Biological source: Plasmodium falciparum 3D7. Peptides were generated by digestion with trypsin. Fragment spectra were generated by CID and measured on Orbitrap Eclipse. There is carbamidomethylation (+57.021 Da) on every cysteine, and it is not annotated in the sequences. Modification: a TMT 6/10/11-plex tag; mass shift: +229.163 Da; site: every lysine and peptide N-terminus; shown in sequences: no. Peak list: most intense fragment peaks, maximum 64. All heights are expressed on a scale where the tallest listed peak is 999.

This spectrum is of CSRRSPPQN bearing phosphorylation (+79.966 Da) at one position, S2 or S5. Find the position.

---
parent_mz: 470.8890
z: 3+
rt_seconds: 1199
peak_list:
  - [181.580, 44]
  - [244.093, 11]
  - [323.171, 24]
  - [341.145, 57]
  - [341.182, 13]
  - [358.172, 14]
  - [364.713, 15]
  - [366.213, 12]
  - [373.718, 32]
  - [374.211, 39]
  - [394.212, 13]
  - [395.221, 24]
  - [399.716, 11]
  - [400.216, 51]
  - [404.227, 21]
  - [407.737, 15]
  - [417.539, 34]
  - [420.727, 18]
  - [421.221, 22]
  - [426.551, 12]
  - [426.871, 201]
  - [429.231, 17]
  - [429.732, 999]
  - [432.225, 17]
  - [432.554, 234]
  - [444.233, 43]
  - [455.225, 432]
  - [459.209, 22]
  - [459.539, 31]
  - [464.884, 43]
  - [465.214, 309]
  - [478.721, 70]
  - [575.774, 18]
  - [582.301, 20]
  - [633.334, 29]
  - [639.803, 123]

Site assignment: S5 (CSRRS[Phospho]PPQN). Placement on S5 fits b4^2 at 395.221 and b3 at 633.334; placement on S2 does not.

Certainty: 99%
Labelled peaks:
429.732  b5-H3PO4^2
455.225  y4
465.214  parent-NH3^3
639.803  b8^2
478.721  b5^2
341.145  y3-NH3
464.884  parent-H2O^3
633.334  b3
323.171  internal-PPQ
395.221  b4^2
575.774  b7^2
358.172  y3
244.093  y2-NH3